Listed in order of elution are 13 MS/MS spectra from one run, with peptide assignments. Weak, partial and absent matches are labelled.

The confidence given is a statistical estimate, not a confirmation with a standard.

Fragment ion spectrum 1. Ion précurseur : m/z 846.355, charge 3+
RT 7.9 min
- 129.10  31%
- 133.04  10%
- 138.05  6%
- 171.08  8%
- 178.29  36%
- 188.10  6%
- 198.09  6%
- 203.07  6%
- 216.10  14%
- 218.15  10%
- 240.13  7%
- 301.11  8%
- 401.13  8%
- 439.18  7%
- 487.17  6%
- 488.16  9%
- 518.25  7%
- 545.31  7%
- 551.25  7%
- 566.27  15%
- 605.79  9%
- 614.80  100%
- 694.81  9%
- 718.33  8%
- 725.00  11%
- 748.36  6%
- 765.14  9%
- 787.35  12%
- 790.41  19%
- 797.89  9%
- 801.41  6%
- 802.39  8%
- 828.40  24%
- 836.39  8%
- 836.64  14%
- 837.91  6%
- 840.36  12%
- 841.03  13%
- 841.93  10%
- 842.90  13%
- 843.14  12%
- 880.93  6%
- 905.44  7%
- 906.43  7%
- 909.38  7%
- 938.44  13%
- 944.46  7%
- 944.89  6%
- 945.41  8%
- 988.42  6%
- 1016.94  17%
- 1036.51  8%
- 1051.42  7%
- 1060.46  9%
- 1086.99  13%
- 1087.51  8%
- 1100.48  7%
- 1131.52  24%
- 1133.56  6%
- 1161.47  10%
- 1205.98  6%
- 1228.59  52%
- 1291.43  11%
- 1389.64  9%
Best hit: QSSDSGSAEN(deam)GQC(cam)PPEDSSAGANRK - 0.95
Source protein: Zinc phosphodiesterase ELAC protein 2 (Elac2, Q80Y81)
Order not fixed by the main ion series: Q1-S2, S3-D4, E9-N10, G11-Q12, P15-E16, S18-A20, G21-K25
Peak identities: 129.10 [y1-H2O], 133.04 [immonium C(cam)], 188.10 [a2], 198.09 [b2-H2O], 203.07 [int SD], 216.10 [b2], 301.11 [int N(deam)GQ], 401.13 [b4-NH3], 439.18 [int PPED], 487.17 [b5-H2O], 488.16 [b5-NH3], 545.31 [y5], 566.27 [y11²⁺], 605.79 [y12-H2O²⁺], 614.80 [y12²⁺], 694.81 [y13²⁺], 787.35 [y15²⁺], 790.41 [y8], 840.36 [parent-H2O³⁺], 905.44 [y9], 909.38 [y17²⁺], 944.89 [y18²⁺], 988.42 [y19²⁺], 1016.94 [y20²⁺], 1060.46 [y21²⁺], 1131.52 [y11], 1161.47 [y23²⁺], 1228.59 [y12], 1291.43 [b13-H2O]

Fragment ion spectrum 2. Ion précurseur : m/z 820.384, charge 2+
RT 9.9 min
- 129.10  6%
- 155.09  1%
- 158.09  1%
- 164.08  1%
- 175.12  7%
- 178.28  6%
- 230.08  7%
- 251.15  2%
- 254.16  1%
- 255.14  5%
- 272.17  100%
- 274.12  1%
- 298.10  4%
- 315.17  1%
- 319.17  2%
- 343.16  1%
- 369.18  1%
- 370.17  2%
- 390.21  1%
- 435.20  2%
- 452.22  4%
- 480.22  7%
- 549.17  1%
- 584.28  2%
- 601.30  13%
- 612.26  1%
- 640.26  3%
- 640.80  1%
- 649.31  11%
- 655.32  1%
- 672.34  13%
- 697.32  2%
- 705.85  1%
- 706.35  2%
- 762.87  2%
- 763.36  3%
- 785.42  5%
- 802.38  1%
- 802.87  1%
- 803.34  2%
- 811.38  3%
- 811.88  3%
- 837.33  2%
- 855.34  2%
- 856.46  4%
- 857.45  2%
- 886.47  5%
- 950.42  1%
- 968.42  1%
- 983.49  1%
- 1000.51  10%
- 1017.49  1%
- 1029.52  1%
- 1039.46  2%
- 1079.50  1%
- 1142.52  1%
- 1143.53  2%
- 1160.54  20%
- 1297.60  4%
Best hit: N(deam)NIHC(cam)NTIAPNAGSR - 0.65; or NN(deam)IHC(cam)NTIAPNAGSR - 0.35
Source protein: Peroxisomal multifunctional enzyme type 2 (Hsd17b4, P51660)
Peak identities, taking the likeliest candidate: 158.09 [y1-NH3], 175.12 [y1], 230.08 [b2], 251.15 [int IH], 298.10 [int HC(cam)], 315.17 [a3], 319.17 [y3], 343.16 [b3], 390.21 [y4], 452.22 [a4], 480.22 [b4], 584.28 [y6-NH3], 601.30 [y6], 640.80 [y12-NH3²⁺], 649.31 [y12²⁺], 655.32 [y7-NH3], 672.34 [y7], 705.85 [y13²⁺], 706.35 [y13²⁺ isotope], 762.87 [y14²⁺], 785.42 [y8], 811.38 [parent-H2O²⁺], 811.88 [parent-NH3²⁺], 837.33 [b7-H2O], 855.34 [b7], 886.47 [y9], 950.42 [b8-H2O], 968.42 [b8], 983.49 [y10-NH3], 1000.51 [y10], 1039.46 [b9], 1142.52 [y11-H2O], 1143.53 [y11-NH3], 1160.54 [y11], 1297.60 [y12]

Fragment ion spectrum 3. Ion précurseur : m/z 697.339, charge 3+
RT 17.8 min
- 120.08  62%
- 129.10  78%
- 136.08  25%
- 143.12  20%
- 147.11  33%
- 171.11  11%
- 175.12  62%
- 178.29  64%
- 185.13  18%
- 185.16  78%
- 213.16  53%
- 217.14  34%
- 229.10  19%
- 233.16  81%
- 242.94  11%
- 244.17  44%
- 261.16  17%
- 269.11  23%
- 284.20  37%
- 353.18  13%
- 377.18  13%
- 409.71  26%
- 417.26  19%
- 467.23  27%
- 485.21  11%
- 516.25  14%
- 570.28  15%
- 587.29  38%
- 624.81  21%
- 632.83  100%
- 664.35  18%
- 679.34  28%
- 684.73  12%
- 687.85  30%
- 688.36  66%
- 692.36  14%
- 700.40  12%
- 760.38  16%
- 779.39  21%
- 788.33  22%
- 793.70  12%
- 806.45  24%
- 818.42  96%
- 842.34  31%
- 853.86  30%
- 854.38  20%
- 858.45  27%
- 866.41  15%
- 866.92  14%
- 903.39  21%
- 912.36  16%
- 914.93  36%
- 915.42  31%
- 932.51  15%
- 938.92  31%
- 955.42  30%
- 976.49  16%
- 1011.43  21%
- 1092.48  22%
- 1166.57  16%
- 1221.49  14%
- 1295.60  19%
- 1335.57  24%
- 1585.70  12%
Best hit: FIGNEC(cam)KGEHVPGFC(cam)LPK via the M+1 peak - 0.85
Source protein: Stalled ribosome sensor GCN1 (Gcn1, E9PVA8)
Order not fixed by the main ion series: F1-I2, G3-V11, P12-G13, F14-L16
Peak identities: 120.08 [immonium F], 129.10 [y1-H2O], 147.11 [y1], 233.16 [a2], 244.17 [y2], 261.16 [b2], 409.71 [y7²⁺], 664.35 [y5], 818.42 [y7], 914.93 [y16²⁺], 1166.57 [y10-NH3]

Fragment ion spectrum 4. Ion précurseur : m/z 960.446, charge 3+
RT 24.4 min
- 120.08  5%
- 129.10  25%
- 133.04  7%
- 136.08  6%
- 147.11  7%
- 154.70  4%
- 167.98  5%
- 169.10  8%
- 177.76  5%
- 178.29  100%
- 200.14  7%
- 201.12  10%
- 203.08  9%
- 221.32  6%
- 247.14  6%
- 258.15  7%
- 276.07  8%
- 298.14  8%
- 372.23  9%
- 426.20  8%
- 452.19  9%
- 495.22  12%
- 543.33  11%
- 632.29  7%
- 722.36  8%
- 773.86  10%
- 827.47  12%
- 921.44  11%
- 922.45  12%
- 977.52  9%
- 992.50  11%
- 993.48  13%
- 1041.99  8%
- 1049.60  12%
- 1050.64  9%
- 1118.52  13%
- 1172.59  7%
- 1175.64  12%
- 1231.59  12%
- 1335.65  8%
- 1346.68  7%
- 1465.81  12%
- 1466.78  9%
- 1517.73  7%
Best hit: MALSEDRWSSYC(cam)LSSLAAQNIC(cam)TSK via the M+1 peak - 0.90
Source protein: PAS domain-containing serine/threonine-protein kinase (Pask, Q8CEE6)
Order not fixed by the main ion series: M1-A2, L3-L16, A18-Q19, N20-I21, C22-S24
Peak identities: 129.10 [y1-H2O], 133.04 [immonium C(cam)], 136.08 [immonium Y], 147.11 [y1], 203.08 [b2], 495.22 [y4], 722.36 [y6], 921.44 [y8], 922.45 [y8 isotope], 992.50 [y9]

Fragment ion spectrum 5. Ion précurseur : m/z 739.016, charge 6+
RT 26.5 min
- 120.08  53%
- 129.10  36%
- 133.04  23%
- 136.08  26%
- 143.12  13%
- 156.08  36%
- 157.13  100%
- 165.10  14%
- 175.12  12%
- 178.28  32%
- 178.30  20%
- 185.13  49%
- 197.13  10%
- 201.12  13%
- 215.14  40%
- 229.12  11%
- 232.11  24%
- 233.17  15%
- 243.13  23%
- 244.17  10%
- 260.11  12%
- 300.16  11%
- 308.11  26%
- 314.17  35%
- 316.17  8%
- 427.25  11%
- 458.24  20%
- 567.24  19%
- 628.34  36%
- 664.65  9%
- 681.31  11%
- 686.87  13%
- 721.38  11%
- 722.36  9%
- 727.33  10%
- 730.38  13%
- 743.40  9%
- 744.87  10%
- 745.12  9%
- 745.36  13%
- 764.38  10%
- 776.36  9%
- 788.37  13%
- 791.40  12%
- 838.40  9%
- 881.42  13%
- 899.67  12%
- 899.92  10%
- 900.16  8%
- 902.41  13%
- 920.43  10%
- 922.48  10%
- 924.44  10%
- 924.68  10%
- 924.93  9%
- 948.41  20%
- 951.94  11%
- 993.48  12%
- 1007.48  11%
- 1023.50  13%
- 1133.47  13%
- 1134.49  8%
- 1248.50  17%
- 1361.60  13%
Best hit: AIELFC(cam)VC(cam)TNEDPKDRPSAAHIVEALELDGQC(cam)C(cam)GLSSKH via the M+2 peak - 0.85
Source protein: Lymphokine-activated killer T-cell-originated protein kinase (Pbk, Q9JJ78)
Order not fixed by the main ion series: A1-I2, F5-I22, E24-E27, G30-Q31, G34-L35, S36-K38
Peak identities: 120.08 [immonium F], 133.04 [immonium C(cam)], 156.08 [y1], 157.13 [a2], 185.13 [b2], 201.12 [int LS], 215.14 [int IE-CO], 229.12 [int VE], 232.11 [int C(cam)V-CO], 243.13 [int IE], 260.11 [int C(cam)V], 300.16 [int VEA], 308.11 [int FC(cam)], 314.17 [b3], 427.25 [b4], 458.24 [y4], 567.24 [y10²⁺], 628.34 [y6], 681.31 [y12²⁺], 788.37 [y7], 902.41 [y16²⁺], 948.41 [y8], 951.94 [y17²⁺], 1133.47 [y10], 1248.50 [y11], 1361.60 [y12]

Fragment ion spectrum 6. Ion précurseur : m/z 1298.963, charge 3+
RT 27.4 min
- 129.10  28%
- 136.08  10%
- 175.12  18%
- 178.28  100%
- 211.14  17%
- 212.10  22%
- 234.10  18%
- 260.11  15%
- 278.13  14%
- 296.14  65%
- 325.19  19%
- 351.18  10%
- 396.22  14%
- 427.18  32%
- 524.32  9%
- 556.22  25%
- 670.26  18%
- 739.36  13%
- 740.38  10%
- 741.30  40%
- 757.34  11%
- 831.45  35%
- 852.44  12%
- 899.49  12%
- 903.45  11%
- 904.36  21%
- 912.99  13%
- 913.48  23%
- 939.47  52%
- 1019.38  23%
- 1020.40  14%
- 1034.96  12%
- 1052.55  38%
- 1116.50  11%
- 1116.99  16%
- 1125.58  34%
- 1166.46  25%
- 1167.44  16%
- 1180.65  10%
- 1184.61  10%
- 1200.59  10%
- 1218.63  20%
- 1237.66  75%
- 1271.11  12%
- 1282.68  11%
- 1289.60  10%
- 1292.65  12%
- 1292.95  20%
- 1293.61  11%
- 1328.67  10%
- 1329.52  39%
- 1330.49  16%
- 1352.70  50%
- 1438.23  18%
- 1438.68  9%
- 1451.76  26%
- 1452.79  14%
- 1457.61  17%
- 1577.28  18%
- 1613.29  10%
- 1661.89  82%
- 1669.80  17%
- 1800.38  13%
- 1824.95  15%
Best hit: GTHMENAYDFYKPNLASEYPLVDGKLSIQC(cam)YLR via the M+2 peak - 0.95
Source protein: Hydroxymethylglutaryl-CoA synthase, mitochondrial (Hmgcs2, P54869)
Order not fixed by the main ion series: G1-H3, P13-E18, P20-L21, Q29-L32
Peak identities: 136.08 [immonium Y], 175.12 [y1], 211.14 [int PL], 212.10 [int PN], 278.13 [b3-H2O], 296.14 [b3], 325.19 [int PNL], 396.22 [int PNLA], 427.18 [b4], 556.22 [b5], 670.26 [b6], 739.36 [y5], 741.30 [b7], 831.45 [y14²⁺], 852.44 [y6], 904.36 [b8], 912.99 [y15²⁺], 939.47 [y7], 1019.38 [b9], 1034.96 [b18²⁺], 1052.55 [y8], 1116.50 [b19²⁺], 1166.46 [b10], 1180.65 [y9], 1218.63 [y21²⁺], 1237.66 [y10], 1271.11 [b22²⁺], 1282.68 [y22²⁺], 1329.52 [b11], 1352.70 [y11], 1451.76 [y12], 1457.61 [b12], 1661.89 [y14], 1824.95 [y15]

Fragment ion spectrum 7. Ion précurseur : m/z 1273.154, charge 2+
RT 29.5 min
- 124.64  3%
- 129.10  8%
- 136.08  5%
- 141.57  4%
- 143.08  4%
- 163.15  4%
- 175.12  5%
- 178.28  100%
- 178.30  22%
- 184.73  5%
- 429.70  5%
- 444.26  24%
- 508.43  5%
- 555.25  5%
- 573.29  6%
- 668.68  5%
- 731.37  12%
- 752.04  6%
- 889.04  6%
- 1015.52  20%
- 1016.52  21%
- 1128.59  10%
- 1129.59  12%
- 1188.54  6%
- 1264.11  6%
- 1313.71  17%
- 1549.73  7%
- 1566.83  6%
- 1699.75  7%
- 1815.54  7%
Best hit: ITSPSALC(cam)QC(cam)IALLGNISAEPTAR via the M+2 peak - 0.90
Source protein: Tetratricopeptide repeat protein 12 (Ttc12, Q8BW49)
Order not fixed by the main ion series: I1-L13, G15-I17, S18-A19, P21-A23
Peak identities: 175.12 [y1], 444.26 [y4], 573.29 [y5], 731.37 [y7], 1015.52 [y10], 1016.52 [y10 isotope], 1128.59 [y11], 1129.59 [y11 isotope]

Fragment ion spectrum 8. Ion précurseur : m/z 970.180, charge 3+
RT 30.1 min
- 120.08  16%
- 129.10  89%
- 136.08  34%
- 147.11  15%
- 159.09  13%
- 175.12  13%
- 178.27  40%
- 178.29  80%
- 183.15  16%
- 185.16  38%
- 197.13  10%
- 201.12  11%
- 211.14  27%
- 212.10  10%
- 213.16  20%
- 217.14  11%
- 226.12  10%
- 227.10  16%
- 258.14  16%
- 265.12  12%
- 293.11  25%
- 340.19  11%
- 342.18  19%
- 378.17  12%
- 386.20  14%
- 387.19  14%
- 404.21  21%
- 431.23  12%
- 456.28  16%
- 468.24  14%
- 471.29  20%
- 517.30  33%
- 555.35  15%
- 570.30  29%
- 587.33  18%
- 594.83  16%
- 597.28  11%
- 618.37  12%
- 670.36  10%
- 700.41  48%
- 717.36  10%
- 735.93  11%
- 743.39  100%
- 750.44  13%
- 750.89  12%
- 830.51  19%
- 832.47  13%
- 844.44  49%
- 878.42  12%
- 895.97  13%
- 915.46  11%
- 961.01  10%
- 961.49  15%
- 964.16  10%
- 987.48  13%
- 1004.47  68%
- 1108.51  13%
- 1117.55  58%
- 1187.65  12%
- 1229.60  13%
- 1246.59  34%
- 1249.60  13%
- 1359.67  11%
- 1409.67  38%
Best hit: VLKDVKFPLMLDVYELC(cam)TPELQEK via the M+1 peak - 0.99
Source protein: Ubiquitin carboxyl-terminal hydrolase 14 (Usp14, Q9JMA1)
Order not fixed by the main ion series: V1-L2, K3-D4, K6-F7, P8-D12, P19-E20, Q22-E23
Peak identities: 120.08 [immonium F], 129.10 [y1-H2O], 136.08 [immonium Y], 147.11 [y1], 183.15 [int PL-CO], 185.16 [a2], 211.14 [int PL], 213.16 [b2], 227.10 [int PE], 258.14 [y2-H2O], 265.12 [int YE-CO], 293.11 [int YE], 340.19 [int PEL], 342.18 [int PLM], 378.17 [int DVY], 386.20 [y3-H2O], 387.19 [y3-NH3], 404.21 [y3], 456.28 [b4], 468.24 [int PELQ], 471.29 [int KDVK], 517.30 [y4], 555.35 [b5], 570.30 [int PLMLD], 597.28 [int PELQE], 700.41 [b12²⁺], 743.39 [y6], 830.51 [b7], 844.44 [y7], 964.16 [parent-NH3³⁺], 1004.47 [y8], 1117.55 [y9], 1246.59 [y10], 1409.67 [y11]

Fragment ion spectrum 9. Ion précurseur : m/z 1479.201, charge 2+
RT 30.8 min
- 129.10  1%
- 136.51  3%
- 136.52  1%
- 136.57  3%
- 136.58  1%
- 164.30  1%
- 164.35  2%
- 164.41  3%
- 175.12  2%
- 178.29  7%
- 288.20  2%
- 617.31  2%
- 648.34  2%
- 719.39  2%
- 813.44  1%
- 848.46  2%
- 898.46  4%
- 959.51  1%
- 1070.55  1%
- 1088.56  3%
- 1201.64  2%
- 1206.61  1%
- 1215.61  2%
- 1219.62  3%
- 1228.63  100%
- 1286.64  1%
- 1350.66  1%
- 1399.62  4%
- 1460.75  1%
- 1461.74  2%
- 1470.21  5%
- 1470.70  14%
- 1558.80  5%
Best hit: HNAIWQQISAGAAMGGDTMEGEWIDLR - 0.60
Peak identities: 175.12 [y1], 288.20 [y2], 1206.61 [b11], 1470.21 [parent-H2O²⁺], 1470.70 [parent-NH3²⁺]

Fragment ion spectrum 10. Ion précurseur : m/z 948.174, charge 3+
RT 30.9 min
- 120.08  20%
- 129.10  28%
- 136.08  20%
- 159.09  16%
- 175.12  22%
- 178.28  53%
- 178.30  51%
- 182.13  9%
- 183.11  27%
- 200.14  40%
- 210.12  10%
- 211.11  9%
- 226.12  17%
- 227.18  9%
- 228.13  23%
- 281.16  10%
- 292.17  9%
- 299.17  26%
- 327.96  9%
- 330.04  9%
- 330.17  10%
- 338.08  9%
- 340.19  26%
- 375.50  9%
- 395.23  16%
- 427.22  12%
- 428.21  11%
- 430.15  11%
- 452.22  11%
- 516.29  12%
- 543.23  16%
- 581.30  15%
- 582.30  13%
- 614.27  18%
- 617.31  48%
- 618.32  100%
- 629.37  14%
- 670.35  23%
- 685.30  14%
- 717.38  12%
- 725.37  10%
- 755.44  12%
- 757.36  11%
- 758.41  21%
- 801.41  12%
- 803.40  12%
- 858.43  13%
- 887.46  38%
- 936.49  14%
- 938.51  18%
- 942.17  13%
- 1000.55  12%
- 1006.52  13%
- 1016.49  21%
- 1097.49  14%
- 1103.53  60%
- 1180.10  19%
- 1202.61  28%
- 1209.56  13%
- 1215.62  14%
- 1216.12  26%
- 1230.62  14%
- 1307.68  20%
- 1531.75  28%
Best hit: QVALADMILINKTDLVSEEELNNLR via the M+1 peak - 0.99
Source protein: Zinc-regulated GTPase metalloprotein activator 1 (Zng1, Q8VEH6)
Order not fixed by the main ion series: Q1-V2, D6-I8, L9-K12, T13-L15, N22-L24
Peak identities: 175.12 [y1], 200.14 [a2], 210.12 [b2-H2O], 211.11 [b2-NH3], 228.13 [b2], 281.16 [b3-H2O], 299.17 [b3], 330.17 [int TDL], 395.23 [b4-NH3], 516.29 [y4], 581.30 [b6-NH3], 629.37 [y5], 757.36 [y13-H2O²⁺], 758.41 [y6], 887.46 [y7], 938.51 [b9-NH3], 942.17 [parent-NH3³⁺], 1000.55 [y17²⁺], 1016.49 [y8], 1103.53 [y9], 1180.10 [y20²⁺], 1202.61 [y10], 1215.62 [y21²⁺], 1216.12 [y21²⁺ isotope], 1307.68 [y23²⁺], 1531.75 [y13]

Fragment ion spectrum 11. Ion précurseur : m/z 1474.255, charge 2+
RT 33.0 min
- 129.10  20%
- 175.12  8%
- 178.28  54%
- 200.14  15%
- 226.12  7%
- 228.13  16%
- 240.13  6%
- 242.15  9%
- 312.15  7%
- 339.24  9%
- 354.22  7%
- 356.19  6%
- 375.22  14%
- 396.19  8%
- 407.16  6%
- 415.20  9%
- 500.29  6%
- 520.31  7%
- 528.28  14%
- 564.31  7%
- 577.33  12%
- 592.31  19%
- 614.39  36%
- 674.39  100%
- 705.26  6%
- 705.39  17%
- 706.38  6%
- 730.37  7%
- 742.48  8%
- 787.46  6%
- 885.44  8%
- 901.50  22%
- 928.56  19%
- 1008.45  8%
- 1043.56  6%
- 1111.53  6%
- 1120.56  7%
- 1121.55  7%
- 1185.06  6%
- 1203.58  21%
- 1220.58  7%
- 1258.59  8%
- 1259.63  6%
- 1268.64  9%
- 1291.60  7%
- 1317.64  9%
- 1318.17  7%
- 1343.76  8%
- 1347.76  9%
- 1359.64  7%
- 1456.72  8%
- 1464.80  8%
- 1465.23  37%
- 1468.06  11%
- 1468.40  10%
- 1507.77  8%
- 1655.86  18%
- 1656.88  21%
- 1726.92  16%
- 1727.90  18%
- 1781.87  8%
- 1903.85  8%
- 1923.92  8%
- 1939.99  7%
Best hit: QVQGPVLVEDTC(cam)LC(cam)FNALGGLPGPYIK via the M+2 peak - 0.85; or QVQGPVLVEDTC(cam)LC(cam)FN(deam)ALGGLPGPYIK via the M+1 peak - 0.05
Source protein: Inosine triphosphate pyrophosphatase (Itpa, Q9D892)
Order not fixed by the main ion series: Q1-V2, G4-L18, P24-K27
Peak identities, taking the likeliest candidate: 129.10 [y1-H2O], 200.14 [a2], 228.13 [b2], 242.15 [int ALG], 356.19 [b3], 396.19 [b4-NH3], 415.20 [int PGPY], 520.31 [y4], 528.28 [int PGPYI], 577.33 [y5], 592.31 [b6-NH3], 674.39 [y6], 705.39 [b7-NH3], 787.46 [y7], 901.50 [y9]

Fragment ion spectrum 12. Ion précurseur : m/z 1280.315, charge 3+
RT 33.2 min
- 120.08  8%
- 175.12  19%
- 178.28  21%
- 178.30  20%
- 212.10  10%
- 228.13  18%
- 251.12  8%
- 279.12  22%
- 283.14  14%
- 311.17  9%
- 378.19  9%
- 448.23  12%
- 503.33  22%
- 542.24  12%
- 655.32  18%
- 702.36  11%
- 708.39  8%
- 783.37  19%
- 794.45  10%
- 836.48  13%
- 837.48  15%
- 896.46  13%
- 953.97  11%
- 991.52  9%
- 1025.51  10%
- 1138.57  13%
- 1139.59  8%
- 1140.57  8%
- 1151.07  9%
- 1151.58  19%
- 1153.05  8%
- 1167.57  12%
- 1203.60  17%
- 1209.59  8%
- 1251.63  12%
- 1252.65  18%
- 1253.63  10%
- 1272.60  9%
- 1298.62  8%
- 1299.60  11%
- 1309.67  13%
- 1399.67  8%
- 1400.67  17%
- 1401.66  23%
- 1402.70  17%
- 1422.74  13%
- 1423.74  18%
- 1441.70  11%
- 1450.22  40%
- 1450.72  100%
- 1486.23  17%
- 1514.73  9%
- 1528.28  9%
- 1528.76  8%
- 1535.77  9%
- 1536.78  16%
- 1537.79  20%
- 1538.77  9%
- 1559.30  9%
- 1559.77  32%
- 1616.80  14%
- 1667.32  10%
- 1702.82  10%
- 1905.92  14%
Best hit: FMVQTIFAPPN(deam)ISDMEAVWKEAKPDELMDSKLR via the M+1 peak - 0.50; or FMVQTIFAPPNISDMEAVWKEAKPDELMDSKLR via the M+2 peak - 0.40
Source protein: Vesicle-associated membrane protein-associated protein A (Vapa, Q9WV55)
Peak identities, taking the likeliest candidate: 120.08 [immonium F], 175.12 [y1], 251.12 [a2], 279.12 [b2], 378.19 [b3], 503.33 [y4], 702.36 [b6-H2O], 991.52 [y8], 1138.57 [y19²⁺], 1203.60 [y10], 1441.70 [y25-H2O²⁺], 1450.72 [y25²⁺], 1486.23 [y26²⁺], 1559.77 [y27²⁺]

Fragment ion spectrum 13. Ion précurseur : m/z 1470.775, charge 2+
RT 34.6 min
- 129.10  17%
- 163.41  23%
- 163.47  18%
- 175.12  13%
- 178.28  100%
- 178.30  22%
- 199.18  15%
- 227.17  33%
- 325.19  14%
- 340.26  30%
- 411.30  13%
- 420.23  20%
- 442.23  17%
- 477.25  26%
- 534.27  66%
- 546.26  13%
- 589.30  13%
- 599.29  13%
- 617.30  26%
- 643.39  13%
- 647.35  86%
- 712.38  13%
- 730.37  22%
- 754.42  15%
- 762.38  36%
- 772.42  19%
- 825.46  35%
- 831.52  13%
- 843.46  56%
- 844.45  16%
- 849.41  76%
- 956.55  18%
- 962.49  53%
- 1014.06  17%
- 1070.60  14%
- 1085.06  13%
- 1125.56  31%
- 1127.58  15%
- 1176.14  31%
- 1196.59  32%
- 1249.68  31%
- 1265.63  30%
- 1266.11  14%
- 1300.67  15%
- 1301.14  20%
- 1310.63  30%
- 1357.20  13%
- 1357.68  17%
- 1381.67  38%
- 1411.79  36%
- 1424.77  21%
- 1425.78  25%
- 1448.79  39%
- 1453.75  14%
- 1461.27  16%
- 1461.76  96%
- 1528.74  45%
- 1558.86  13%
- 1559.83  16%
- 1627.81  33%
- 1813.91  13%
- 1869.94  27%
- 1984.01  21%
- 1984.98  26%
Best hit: LLLATMEALNGGKVFANAYLSDLGGC(cam)IK via the M+1 peak - 0.99
Source protein: Aldehyde dehydrogenase 1A1 (Aldh1a1, P24549)
Order not fixed by the main ion series: T5-M6, G11-K13, C26-K28
Peak identities: 129.10 [y1-H2O], 199.18 [a2], 227.17 [b2], 340.26 [b3], 411.30 [b4], 420.23 [y3], 477.25 [y4], 534.27 [y5], 643.39 [b6], 647.35 [y6], 754.42 [b7-H2O], 762.38 [y7], 772.42 [b7], 825.46 [b8-H2O], 843.46 [b8], 849.41 [y8], 956.55 [b9], 962.49 [y9], 1070.60 [b10], 1125.56 [y10], 1196.59 [y11], 1310.63 [y12], 1357.20 [y26²⁺], 1381.67 [y13], 1411.79 [b14], 1461.27 [parent-H2O²⁺], 1461.76 [parent-NH3²⁺], 1528.74 [y14], 1558.86 [b15], 1627.81 [y15], 1869.94 [y18], 1984.01 [y19]

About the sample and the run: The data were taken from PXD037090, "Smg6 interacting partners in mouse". Derived from Mus musculus. Recorded for this sample: material: chromatoid body from testis; genotype: Smg6 germ-cell conditional knockout (Ngn3-Cre); extract: DDX4 immunoprecipitation (chromatoid body isolation). Peptides were produced with trypsin as the protease. Tandem mass spectra were obtained on LTQ Orbitrap Elite by means of HCD fragmentation.